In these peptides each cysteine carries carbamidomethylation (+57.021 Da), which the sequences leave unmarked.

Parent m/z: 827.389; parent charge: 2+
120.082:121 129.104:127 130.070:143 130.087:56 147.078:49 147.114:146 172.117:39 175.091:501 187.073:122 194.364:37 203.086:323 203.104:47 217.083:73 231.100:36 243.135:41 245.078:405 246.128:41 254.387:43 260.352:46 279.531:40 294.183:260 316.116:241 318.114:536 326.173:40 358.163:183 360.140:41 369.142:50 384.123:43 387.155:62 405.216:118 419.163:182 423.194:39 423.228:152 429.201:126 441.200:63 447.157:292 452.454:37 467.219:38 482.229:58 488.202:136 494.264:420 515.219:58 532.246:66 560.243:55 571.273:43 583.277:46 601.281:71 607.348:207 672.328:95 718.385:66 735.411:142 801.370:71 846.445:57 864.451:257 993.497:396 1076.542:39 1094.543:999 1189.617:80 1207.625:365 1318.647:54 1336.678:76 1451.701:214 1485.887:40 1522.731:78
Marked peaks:
y1	147.114
y2	294.183
y3	423.228
y4	494.264
y5	607.348
y6	735.411
y7	864.451
y8	993.497
y9	1094.543
y10	1207.625
y11	1336.678
y12	1451.701
y13	1522.731
b2	203.086
b3	318.114
b4	447.157
b5	560.243
y1-H2O	129.104
y1-NH3	130.087
y3-H2O	405.216
y6-NH3	718.385
y7-H2O	846.445
y9-H2O	1076.542
y10-H2O	1189.617
y11-H2O	1318.647
a2	175.091
a4	419.163
a5	532.246
AD internal	187.073
TE-CO internal	203.104
DQ[Deamidated]-CO internal	217.083
TE internal	231.100
Q[Deamidated]L internal	243.135
DQ[Deamidated] internal	245.078
ADQ[Deamidated] internal	316.116
DQ[Deamidated]L internal	358.163
TEE internal	360.140
EEQ-H2O internal	369.142
EEQ internal	387.155
ADQ[Deamidated]L internal	429.201
TEEQ internal	488.202
immonium F	120.082
Peptide matches:
1. MADQ[Deamidated]LTEEQIAEFK - 99%
Chemical formula: C71H112N16O27S; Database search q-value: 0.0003; Species: Trichoplusia ni; Precursor neutral mass: 1652.763 Da

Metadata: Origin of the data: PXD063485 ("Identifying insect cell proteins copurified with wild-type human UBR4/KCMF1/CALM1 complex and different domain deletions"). Organism of origin: Trichoplusia ni. Sample details: strain: High Five cells; material: purified recombinant human UBR4/KCMF1/CALM1 complex with copurified insect proteins; extract: HisTrap affinity and size-exclusion purification. Enzyme used for proteolysis: trypsin. Spectra were acquired by HCD fragmentation; the instrument was Orbitrap Exploris 480.